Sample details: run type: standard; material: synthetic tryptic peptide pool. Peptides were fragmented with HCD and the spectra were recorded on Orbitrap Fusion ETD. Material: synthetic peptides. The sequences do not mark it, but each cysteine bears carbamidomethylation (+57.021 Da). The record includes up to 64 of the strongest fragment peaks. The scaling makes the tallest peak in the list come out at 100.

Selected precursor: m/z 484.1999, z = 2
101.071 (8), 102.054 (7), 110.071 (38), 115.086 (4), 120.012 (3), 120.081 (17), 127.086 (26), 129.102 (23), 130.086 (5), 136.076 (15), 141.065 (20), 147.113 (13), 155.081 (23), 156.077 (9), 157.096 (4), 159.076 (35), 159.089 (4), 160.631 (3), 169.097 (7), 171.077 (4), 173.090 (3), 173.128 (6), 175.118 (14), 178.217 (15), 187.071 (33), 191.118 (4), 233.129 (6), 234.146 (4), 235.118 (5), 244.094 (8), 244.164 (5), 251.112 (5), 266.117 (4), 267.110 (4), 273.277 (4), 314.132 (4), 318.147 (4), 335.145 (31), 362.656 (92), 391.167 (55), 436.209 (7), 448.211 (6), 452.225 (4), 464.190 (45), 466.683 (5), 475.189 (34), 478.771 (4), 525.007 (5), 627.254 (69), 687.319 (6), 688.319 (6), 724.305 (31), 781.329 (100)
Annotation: y6 = 781.329, y5^2 = 362.656, y4 = 627.254, y6^2 = 391.167, y3 = 464.190, a2 = 159.076, parent-H2O^2 = 475.189, b2 = 187.071, y5 = 724.305, y2 = 335.145, int GP-CO = 127.086, int GP = 155.081, Imm-Y = 136.076, y1 = 175.118, b3 = 244.094, Imm-E = 102.054, y4^2 = 314.132, int GPY = 318.147
Peptide call: GEGPYECR
Conf.: 99%
Elemental formula: C39H58N12O15S; Share of listed intensity explained: 70%; Peptide ends: one end was not made by the enzyme